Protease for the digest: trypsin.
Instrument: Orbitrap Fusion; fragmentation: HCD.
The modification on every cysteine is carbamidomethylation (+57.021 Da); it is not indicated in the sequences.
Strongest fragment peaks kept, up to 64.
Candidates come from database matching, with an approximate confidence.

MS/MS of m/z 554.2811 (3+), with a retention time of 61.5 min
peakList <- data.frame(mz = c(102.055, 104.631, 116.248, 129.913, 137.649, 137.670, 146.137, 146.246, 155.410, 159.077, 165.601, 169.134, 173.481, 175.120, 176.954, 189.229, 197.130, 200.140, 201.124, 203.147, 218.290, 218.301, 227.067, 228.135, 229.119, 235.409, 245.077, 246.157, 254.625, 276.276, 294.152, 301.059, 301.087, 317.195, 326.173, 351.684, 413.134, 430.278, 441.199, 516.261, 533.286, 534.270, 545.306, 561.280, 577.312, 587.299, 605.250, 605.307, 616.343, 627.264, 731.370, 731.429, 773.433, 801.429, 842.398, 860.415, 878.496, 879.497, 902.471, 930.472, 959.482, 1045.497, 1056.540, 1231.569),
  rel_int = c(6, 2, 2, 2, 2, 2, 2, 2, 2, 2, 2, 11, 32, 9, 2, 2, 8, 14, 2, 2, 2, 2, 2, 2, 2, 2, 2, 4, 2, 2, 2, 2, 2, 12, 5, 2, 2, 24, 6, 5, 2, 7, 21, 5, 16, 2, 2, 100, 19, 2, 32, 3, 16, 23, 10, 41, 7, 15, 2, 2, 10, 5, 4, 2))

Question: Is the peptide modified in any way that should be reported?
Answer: Nope.

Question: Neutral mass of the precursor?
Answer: Evaluating 3 × (m/z − 1.00728) gives 1659.821 Da.

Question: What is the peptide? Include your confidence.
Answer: {"REFTAPVEDADLAAR": 0.99}

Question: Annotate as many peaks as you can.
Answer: 605.307: b5 | 860.415: y8 | 731.370: y7 | 430.278: y4 | 801.429: b7 | 545.306: y5 | 616.343: y6 | 577.312: a5 | 773.433: a7 | 317.195: y3 | 169.134: int PV-28 | 842.398: y8-18 | 959.482: y9 | 175.120: y1 | 197.130: int PV | 534.270: b4 | 441.199: int PVED | 102.055: E immonium | 1045.497: b9 | 516.261: b4-18 | 326.173: int PVE | 246.157: y2 | 1056.540: y10 | 930.472: b8 | 351.684: b6(2+) | 201.124: int VE-28 | 587.299: b5-18 | 227.067: int ED-18 | 1231.569: b11 | 627.264: int PVEDAD | 294.152: b5-18(2+) | 902.471: a8 | 229.119: int VE | 245.077: int ED

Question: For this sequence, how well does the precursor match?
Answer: Expected m/z 554.2812; deviation -0.1 ppm.

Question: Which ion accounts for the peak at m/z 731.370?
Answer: m/z 731.370 corresponds to y7, i.e. the last 7 residues (DADLAAR), charge 1+.